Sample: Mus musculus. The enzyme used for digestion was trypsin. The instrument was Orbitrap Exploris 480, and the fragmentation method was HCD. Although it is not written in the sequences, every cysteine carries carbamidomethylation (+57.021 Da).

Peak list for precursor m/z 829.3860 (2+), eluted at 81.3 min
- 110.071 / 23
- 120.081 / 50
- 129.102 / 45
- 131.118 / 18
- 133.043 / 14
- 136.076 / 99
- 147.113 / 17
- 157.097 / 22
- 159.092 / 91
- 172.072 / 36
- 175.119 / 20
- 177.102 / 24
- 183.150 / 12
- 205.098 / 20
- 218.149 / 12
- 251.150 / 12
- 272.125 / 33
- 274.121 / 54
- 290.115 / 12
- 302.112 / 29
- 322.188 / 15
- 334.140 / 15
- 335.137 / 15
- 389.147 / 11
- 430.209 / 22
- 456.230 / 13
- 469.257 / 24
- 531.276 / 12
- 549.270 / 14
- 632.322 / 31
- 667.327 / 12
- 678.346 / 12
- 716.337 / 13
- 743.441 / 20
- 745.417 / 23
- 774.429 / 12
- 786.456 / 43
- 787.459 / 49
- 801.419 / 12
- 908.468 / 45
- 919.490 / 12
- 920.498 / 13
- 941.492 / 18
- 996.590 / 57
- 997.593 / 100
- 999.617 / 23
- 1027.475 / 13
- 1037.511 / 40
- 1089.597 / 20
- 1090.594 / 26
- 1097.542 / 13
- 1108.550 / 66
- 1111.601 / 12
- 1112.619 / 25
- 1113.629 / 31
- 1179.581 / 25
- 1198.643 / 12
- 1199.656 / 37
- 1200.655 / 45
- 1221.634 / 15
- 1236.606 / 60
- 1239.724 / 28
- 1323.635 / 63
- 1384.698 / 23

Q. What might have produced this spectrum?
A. GNYSGAAEYLYFFR, near certain

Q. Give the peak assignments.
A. 120.081 is F immonium, 136.076 is Y immonium, 172.072 is b2, 175.119 is y1, 272.125 is int AAE, 322.188 is y2, 335.137 is b3, 469.257 is y3, 632.322 is y4, 908.468 is y6, 1037.511 is y7, 1108.550 is y8, 1179.581 is y9, 1236.606 is y10, 1323.635 is y11

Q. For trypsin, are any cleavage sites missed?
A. Zero.

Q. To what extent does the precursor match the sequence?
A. The calculated m/z comes out at 829.3859, for an error of +0.1 ppm.